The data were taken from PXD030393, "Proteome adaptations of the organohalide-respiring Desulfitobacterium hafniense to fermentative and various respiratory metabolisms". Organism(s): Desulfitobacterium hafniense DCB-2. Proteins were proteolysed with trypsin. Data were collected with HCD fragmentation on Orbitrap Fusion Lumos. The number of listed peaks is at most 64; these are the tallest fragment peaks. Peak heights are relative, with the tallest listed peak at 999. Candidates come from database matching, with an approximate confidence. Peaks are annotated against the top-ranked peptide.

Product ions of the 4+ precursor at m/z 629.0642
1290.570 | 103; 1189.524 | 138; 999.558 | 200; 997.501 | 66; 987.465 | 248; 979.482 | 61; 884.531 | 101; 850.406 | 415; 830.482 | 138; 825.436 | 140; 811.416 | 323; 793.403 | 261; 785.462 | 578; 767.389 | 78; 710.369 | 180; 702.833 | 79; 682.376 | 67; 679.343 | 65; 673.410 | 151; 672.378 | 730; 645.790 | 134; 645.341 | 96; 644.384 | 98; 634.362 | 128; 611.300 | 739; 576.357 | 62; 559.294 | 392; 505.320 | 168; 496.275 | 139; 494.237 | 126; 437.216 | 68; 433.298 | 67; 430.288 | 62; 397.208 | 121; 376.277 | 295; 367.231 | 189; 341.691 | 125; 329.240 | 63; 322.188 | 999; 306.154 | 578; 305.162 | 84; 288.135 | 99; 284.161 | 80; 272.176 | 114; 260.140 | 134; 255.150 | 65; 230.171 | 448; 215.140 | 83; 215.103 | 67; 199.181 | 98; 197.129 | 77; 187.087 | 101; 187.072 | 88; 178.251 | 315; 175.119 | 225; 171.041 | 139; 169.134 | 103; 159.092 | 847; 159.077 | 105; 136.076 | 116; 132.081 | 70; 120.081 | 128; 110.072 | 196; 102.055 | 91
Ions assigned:
- Imm-E, 102.06
- Imm-H, 110.07
- Imm-F, 120.08
- Imm-W, 159.09
- y1, 175.12
- int. LT-H2O, 197.13
- int. DV, 215.10
- int. LT, 215.14
- tag ion, 230.17
- int. TW-CO, 260.14
- int. TW, 288.14
- y2-NH3, 305.16
- b3²⁺, 306.15
- y2, 322.19
- b1, 367.23
- b5-H2O²⁺, 397.21
- y3, 437.22
- y8²⁺, 494.24
- b2, 496.28
- b3, 611.30
- y11²⁺, 645.79
- y5, 679.34
- a4, 682.38
- b4, 710.37
- b5-H2O, 793.40
- b5, 811.42
- y7, 850.41
- b6-H2O, 979.48
- y8, 987.47
- b6, 997.50
- y10, 1189.52
- y11, 1290.57
Likeliest peptide: [+229.1629]-HEDVTWLLTSDHGNIEDFR (99%)
PTMs: a TMT 6/10/11-plex tag on the N-terminus
Elemental formula: C108[13C]4H166N29[15N]O36
Calculated monoisotopic mass: 2512.2186 Da
Share of listed intensity explained: 59%
Bonds covered: 14 of 18
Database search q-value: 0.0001
Protein: Metalloenzyme domain protein (Dhaf_0228, B8G0M7)
Position in protein: 242-260
Protein's organism: Desulfitobacterium hafniense
Neutral mass: 2512.228 Da
Order not fixed by the main ion series: S10-D11, G13-N14, I15-E16